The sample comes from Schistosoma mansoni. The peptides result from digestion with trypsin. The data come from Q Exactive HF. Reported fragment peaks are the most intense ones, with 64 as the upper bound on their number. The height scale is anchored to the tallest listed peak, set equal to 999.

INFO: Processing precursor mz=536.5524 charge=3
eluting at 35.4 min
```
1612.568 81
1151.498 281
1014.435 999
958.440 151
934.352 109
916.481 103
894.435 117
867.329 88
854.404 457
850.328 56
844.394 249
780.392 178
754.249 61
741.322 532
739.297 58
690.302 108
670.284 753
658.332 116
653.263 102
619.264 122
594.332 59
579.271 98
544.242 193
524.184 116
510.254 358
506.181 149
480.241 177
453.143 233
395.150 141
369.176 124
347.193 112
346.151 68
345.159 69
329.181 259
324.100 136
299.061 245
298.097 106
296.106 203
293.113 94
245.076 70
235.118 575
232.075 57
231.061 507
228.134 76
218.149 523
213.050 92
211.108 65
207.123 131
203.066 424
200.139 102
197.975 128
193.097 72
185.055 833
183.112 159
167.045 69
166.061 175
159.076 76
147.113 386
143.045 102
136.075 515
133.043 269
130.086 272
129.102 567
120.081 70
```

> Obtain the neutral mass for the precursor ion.
That works out to 1606.635 Da: (m/z − 1.00728) × 3.

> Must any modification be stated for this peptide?
Yes, carbamidomethylation on C6 and carbamidomethylation on C9.

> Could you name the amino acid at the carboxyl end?
Lysine, symbol K.

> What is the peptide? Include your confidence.
DDEPHC(+57.02)LAC(+57.02)YEAK
Probability: 0.99

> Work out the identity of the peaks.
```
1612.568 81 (none)
1151.498 281 (y9)
1014.435 999 (y8)
958.440 151 (none)
934.352 109 (none)
916.481 103 (none)
894.435 117 (none)
867.329 88 (b7)
854.404 457 (y7)
850.328 56 (none)
844.394 249 (none)
780.392 178 (none)
754.249 61 (b6)
741.322 532 (y6)
739.297 58 (int. PHC(+57.02)LAC(+57.02))
690.302 108 (none)
670.284 753 (y5)
658.332 116 (none)
653.263 102 (y5-NH3)
619.264 122 (none)
594.332 59 (none)
579.271 98 (int. PHC(+57.02)LA)
544.242 193 (none)
524.184 116 (int. AC(+57.02)YE)
510.254 358 (y4)
506.181 149 (none)
480.241 177 (none)
453.143 233 (int. C(+57.02)YE)
395.150 141 (int. PHC(+57.02))
369.176 124 (none)
347.193 112 (y3)
346.151 68 (none)
345.159 69 (int. C(+57.02)LA)
329.181 259 (y3-H2O)
324.100 136 (int. C(+57.02)Y)
299.061 245 (none)
298.097 106 (int. HC(+57.02))
296.106 203 (int. C(+57.02)Y-CO)
293.113 94 (int. YE)
245.076 70 (int. DE)
235.118 575 (int. PH)
232.075 57 (int. AC(+57.02))
231.061 507 (b2)
228.134 76 (none)
218.149 523 (y2)
213.050 92 (b2-H2O)
211.108 65 (none)
207.123 131 (int. PH-CO)
203.066 424 (a2)
200.139 102 (y2-H2O)
197.975 128 (none)
193.097 72 (none)
185.055 833 (none)
183.112 159 (none)
167.045 69 (none)
166.061 175 (none)
159.076 76 (none)
147.113 386 (y1)
143.045 102 (none)
136.075 515 (imm(Y))
133.043 269 (imm(C(cam)))
130.086 272 (y1-NH3)
129.102 567 (y1-H2O)
120.081 70 (none)
```